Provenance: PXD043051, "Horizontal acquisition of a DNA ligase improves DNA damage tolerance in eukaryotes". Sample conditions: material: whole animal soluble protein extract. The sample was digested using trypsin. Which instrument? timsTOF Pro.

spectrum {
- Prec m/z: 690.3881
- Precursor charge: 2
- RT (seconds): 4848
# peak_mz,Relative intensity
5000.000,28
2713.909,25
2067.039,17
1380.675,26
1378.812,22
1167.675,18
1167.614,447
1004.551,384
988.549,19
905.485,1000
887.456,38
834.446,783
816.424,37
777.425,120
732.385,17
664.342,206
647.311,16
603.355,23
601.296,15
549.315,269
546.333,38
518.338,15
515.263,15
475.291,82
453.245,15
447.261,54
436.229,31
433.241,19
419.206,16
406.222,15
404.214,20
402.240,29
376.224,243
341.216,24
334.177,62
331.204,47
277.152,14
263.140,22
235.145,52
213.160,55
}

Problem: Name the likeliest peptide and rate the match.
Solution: VIYVAGLDLFNR
Posterior probability: 99%
Other candidates: nothing close

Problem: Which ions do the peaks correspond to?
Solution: b2 (213.16), internal YV-CO (235.15), internal YV (263.14), internal YVA (334.18), internal VAGL (341.22), b3 (376.22), y3-NH3 (419.21), y3 (436.23), internal IYVA (447.26), y8²⁺ (453.25), b4 (475.29), b5 (546.33), y4 (549.32), b6 (603.36), y5-NH3 (647.31), y5 (664.34), y6 (777.43), y7 (834.45), y8 (905.49), y9 (1004.55), y10 (1167.61)

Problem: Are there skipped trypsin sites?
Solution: No missed cleavages.